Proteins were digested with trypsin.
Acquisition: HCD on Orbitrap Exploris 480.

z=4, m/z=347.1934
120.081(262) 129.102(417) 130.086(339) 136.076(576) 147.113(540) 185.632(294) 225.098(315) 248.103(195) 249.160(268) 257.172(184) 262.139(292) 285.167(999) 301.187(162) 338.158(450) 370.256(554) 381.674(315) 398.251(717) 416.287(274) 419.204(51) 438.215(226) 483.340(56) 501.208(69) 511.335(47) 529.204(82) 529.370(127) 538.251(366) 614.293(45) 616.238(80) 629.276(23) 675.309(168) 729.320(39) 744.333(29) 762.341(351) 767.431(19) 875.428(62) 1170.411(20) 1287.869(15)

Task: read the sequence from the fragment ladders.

The precursor at m/z 347.1934, charge 4+, has a neutral mass of 1384.744 Da.

Series: y; read from: C-terminus; start: water plus a proton (19.018):
y1 147.113: +128.095 = K
y2 262.139: +115.026 = D
y4 538.251: +276.112 = a mass that would fit E + F
y5 675.309: +137.058 = H
y6 762.341: +87.032 = S
y7 875.428: +113.087 = L/I
From the final y ion to the whole peptide (MH+): 510.32 = an unresolved gap

b ions: N-terminus first, starting mass one proton (1.007):
b2 285.167: +284.160 = a mass that would fit Q + R
b3 398.251: +113.084 = L/I
b4 511.335: +113.084 = L/I

That gives [284.160]LLLSH[276.112]DK; these steps do not settle the rest. Any L could be I.

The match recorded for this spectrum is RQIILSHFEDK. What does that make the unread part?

284.160 = RQ (calculated 284.160)
276.112 = FE (calculated 276.111)
Peptide mass: 1384.746 Da (calculated).

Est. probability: 99%
Assignments:
ion	m/z
y1	147.113
y2	262.139
y4	538.251
y5	675.309
y5^2+	338.158
y6	762.341
y6^2+	381.674
y7	875.428
y7^2+	438.215
b2	285.167
b3	398.251
b4	511.335
y1-H2O	129.102
y1-NH3	130.086
y6-H2O	744.333
a2	257.172
a3	370.256
a4	483.340
internal-SH	225.098
internal-SHFE	501.208
internal-HFED	529.204
imm F	120.081